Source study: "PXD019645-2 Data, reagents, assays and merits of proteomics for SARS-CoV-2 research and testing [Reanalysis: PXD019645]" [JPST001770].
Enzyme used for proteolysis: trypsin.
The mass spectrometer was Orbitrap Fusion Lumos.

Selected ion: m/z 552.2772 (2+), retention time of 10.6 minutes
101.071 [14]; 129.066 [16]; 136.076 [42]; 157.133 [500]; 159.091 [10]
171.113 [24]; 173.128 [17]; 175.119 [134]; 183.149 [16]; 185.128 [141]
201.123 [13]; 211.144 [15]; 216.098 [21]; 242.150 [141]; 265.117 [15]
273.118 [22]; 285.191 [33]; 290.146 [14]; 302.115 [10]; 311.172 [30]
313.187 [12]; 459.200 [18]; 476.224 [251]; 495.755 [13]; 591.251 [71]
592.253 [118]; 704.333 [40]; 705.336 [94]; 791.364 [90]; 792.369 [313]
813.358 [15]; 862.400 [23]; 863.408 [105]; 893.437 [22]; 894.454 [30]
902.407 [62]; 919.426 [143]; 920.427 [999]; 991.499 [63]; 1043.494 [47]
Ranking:
1. ALGASLDWDR (prob. 99%)
Mass error: -0.8 ppm | Explained intensity: 48% | Cleavages seen: 8 of 9 | Measured neutral mass: 1102.540 Da | Residues the ladder does not order: A1-L2
Annotated peaks:
101.071 [14] = internal-GA-CO; 129.066 [16] = internal-GA; 136.076 [42] = ?; 157.133 [500] = a2; 159.091 [10] = imm. W
171.113 [24] = internal-LG; 173.128 [17] = internal-SL-CO; 175.119 [134] = y1; 183.149 [16] = ?; 185.128 [141] = b2
201.123 [13] = internal-SL; 211.144 [15] = ?; 216.098 [21] = internal-GAS; 242.150 [141] = b3; 265.117 [15] = ?
273.118 [22] = y2-NH3; 285.191 [33] = a4; 290.146 [14] = y2; 302.115 [10] = internal-DW; 311.172 [30] = ?
313.187 [12] = b4; 459.200 [18] = y3-NH3; 476.224 [251] = y3; 495.755 [13] = ?; 591.251 [71] = y4
592.253 [118] = ?; 704.333 [40] = y5; 705.336 [94] = ?; 791.364 [90] = y6; 792.369 [313] = ?
813.358 [15] = ?; 862.400 [23] = y7; 863.408 [105] = ?; 893.437 [22] = ?; 894.454 [30] = ?
902.407 [62] = y8-NH3; 919.426 [143] = y8; 920.427 [999] = ?; 991.499 [63] = ?; 1043.494 [47] = ?